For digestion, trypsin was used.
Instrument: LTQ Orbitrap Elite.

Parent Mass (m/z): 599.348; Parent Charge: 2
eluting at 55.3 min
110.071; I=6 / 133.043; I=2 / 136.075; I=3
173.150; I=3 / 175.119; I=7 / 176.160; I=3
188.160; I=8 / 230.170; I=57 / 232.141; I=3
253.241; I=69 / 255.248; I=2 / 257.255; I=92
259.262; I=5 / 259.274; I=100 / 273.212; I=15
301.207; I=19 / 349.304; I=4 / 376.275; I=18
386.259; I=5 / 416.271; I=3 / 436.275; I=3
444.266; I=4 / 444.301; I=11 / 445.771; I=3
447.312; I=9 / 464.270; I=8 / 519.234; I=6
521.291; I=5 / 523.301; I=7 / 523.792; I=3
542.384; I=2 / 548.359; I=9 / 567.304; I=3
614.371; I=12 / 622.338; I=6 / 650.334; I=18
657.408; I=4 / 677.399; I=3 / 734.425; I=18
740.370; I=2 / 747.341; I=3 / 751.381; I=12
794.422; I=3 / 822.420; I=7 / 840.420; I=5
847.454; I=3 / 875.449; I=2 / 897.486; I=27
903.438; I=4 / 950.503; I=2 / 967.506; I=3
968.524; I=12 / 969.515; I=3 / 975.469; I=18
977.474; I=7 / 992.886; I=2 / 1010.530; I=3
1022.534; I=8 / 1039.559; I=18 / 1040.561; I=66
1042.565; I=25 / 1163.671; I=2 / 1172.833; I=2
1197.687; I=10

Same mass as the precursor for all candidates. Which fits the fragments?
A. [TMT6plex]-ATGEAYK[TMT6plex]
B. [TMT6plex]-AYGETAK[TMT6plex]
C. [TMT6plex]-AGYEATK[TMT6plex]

Answer: B

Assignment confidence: very strong, 99%
Peak annotations:
m/z 136.075: Imm-Y
m/z 230.170: cleaved tag
m/z 273.212: a1
m/z 301.207: b1
m/z 376.275: y1
m/z 436.275: a2
m/z 447.312: y2
m/z 464.270: b2
m/z 521.291: b3
m/z 548.359: y3
m/z 622.338: a4
m/z 650.334: b4
m/z 677.399: y4
m/z 734.425: y5
m/z 751.381: b5
m/z 794.422: a6
m/z 822.420: b6
m/z 897.486: y6
m/z 1197.687: parent